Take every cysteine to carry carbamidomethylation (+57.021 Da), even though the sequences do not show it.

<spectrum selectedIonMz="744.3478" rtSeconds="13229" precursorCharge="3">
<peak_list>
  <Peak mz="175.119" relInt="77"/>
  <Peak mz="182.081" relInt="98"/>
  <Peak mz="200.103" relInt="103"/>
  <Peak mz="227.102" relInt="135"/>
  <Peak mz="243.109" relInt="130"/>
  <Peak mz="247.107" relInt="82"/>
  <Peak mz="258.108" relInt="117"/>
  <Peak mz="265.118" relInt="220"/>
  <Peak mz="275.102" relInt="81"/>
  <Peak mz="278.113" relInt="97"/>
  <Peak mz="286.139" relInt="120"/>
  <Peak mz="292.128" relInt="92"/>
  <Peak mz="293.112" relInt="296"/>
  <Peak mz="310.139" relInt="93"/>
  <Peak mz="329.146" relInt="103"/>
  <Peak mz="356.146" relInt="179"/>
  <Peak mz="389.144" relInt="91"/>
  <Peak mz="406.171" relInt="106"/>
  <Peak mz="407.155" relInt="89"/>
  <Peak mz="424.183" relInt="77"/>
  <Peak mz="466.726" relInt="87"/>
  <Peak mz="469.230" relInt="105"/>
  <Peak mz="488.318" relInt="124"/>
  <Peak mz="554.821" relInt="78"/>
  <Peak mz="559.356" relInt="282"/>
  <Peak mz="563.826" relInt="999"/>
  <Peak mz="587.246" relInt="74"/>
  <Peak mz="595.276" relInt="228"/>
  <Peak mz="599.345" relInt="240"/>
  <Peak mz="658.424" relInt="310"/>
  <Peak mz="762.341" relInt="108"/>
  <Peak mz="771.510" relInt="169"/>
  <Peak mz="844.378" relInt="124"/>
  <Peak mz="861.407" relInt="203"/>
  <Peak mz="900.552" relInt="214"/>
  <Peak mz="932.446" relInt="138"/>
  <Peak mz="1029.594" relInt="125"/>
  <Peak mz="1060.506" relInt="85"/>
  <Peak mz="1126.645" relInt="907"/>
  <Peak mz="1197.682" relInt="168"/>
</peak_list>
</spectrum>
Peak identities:
182.08 → y1
292.13 → y2-H2O
293.11 → y2-NH3
310.14 → y2
406.17 → y3-H2O
407.16 → y3-NH3
424.18 → y3
587.25 → y4
762.34 → b7
844.38 → b8-NH3
861.41 → b8
932.45 → b9
1060.51 → b10
Best candidate: LAGNYDQVAQEAVDAVYNQY, 0.90
Modifications: none | Chemical formula: C98H143N25O35 | Monoisotopic mass: 2230.0178 Da | Mass error: +1.7 ppm | Cleavages seen: 8 of 19 | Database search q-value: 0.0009 | Precursor neutral mass: 2230.022 Da | Termini: one end was not made by the enzyme

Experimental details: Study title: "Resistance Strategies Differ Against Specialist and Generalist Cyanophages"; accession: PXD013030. Sample conditions: organism: Synechococcus; treatment: cyanophage infection. Digestion enzyme: trypsin. The peptide ions were fragmented by HCD; the mass spectrometer was Q Exactive.